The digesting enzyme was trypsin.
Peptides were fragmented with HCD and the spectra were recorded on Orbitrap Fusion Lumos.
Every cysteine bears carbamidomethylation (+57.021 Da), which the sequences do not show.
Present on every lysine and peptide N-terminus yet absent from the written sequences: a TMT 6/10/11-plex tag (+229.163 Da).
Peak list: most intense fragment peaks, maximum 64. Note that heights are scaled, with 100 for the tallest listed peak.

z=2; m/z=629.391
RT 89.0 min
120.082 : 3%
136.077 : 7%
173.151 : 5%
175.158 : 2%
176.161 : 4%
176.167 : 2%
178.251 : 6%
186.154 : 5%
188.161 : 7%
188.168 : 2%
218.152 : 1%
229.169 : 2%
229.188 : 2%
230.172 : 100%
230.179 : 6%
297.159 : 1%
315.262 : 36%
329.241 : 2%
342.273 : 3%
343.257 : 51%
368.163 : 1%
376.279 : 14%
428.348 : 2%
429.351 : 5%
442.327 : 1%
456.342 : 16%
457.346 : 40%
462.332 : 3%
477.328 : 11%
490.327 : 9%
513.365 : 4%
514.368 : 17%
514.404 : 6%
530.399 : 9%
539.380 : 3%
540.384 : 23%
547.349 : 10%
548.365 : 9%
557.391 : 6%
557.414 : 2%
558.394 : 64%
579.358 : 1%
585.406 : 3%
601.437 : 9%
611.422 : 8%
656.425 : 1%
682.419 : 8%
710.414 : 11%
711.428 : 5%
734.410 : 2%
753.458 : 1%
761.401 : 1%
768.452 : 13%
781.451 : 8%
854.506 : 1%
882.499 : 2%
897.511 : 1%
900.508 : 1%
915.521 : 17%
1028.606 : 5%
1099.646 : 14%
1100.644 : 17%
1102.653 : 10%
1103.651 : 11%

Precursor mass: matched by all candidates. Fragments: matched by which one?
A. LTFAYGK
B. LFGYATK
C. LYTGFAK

Choice B (LFGYATK).

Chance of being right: 99%
Identified fragments: 120.08 -> imm F, 136.08 -> imm Y, 230.17 -> tag ion, 315.26 -> a1, 343.26 -> b1, 368.16 -> internal FGY, 376.28 -> y1, 462.33 -> a2, 477.33 -> y2, 490.33 -> b2, 547.35 -> b3, 548.37 -> y3, 682.42 -> a4, 710.41 -> b4, 711.43 -> y4, 753.46 -> a5, 768.45 -> y5, 781.45 -> b5, 854.51 -> a6, 882.50 -> b6, 897.51 -> y6-H2O, 915.52 -> y6